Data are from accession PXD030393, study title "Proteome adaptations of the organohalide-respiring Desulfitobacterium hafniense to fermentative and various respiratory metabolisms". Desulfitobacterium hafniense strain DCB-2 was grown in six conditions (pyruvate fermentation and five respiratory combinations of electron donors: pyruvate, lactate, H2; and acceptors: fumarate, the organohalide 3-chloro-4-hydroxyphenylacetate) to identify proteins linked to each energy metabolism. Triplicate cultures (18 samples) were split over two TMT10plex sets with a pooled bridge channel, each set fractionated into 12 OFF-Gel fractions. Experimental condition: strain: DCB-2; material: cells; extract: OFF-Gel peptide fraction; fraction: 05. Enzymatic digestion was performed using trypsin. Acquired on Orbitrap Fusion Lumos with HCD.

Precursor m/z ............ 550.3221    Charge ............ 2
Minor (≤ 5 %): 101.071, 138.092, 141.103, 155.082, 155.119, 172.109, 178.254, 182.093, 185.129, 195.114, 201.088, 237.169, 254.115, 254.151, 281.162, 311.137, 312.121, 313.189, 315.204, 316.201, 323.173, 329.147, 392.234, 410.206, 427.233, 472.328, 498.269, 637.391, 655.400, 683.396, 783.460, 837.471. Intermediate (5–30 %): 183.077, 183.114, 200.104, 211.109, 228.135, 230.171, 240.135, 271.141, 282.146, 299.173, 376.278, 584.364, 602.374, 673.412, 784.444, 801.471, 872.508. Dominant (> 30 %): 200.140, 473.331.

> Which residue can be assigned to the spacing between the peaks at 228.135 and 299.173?
gap=71.038; residue=alanine (A); residue mass=71.037

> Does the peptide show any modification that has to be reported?
Yes, namely a TMT 6/10/11-plex tag on K8.

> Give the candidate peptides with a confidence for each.
NLAQAEPK[TMT6plex]
Confidence: near certain, 99%

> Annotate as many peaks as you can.
y1	376.28
y2	473.33
y3	602.37
y4	673.41
y5	801.47
y6	872.51
b2	228.14
b3	299.17
b4	427.23
b5	498.27
y3-H2O	584.36
y4-H2O	655.40
y5-H2O	783.46
y5-NH3	784.44
y5-H2O 2+	392.23
b2-NH3	211.11
b3-H2O	281.16
b3-NH3	282.15
b4-NH3	410.21
a2	200.14
int AQ-CO	172.11
int AE-H2O	183.08
int LA	185.13
int AQ	200.10
int AE	201.09
int AQA	271.14
int QAE-H2O	311.14
int LAQ	313.19
int QAE	329.15
imm(Q)	101.07
intact tag	230.17

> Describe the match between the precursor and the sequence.
Calc. m/z 550.3191, error +5.5 ppm.

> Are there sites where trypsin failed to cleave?
Zero missed sites.

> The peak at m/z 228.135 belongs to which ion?
m/z: 228.135 | Ion: b2 | Description: the first 2 residues (NL), charge 1+